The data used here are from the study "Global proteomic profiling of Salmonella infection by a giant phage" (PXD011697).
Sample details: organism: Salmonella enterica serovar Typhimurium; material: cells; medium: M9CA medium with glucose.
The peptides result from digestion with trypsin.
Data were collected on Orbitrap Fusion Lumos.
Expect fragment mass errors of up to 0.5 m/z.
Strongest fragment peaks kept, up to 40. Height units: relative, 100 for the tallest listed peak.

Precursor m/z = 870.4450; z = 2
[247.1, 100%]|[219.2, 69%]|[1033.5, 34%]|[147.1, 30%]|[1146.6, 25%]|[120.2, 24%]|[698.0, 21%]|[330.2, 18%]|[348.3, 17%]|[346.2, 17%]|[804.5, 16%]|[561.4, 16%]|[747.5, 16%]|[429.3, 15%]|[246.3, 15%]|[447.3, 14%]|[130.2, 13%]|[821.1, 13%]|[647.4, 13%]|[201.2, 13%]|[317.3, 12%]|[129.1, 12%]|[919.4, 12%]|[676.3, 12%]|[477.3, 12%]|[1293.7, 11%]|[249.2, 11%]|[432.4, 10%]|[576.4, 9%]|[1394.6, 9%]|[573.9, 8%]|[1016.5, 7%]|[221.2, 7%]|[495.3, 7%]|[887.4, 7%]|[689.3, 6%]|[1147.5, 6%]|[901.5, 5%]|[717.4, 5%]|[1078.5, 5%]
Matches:
1. VFVTFLNDKDEDAVK (99%)
Theoretical neutral mass: 1738.8778 Da
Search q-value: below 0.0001
Observed mass: 1738.875 Da
Stretches of unproven order: none
Fragment assignments:
147.1 y1 +K
246.3 y2 +V
317.3 y3 +A
432.4 y4 +D
561.4 y5 +E
676.3 y6 +D
804.5 y7 +K
919.4 y8 +D
1033.5 y9 +N
1146.6 y10 +L
573.9 y10++
1293.7 y11 +F
647.4 y11++
1394.6 y12 +T
698.0 y12++
747.5 y13++ +V
821.1 y14++ +F
247.1 b2 +VF
346.2 b3 +V
447.3 b4 +T
129.1 y1-H2O
130.2 y1-NH3
901.5 y8-H2O
1016.5 y9-NH3
429.3 b4-H2O
576.4 b5-H2O
219.2 a2
120.2 Imm-F
1147.5 y10 isotope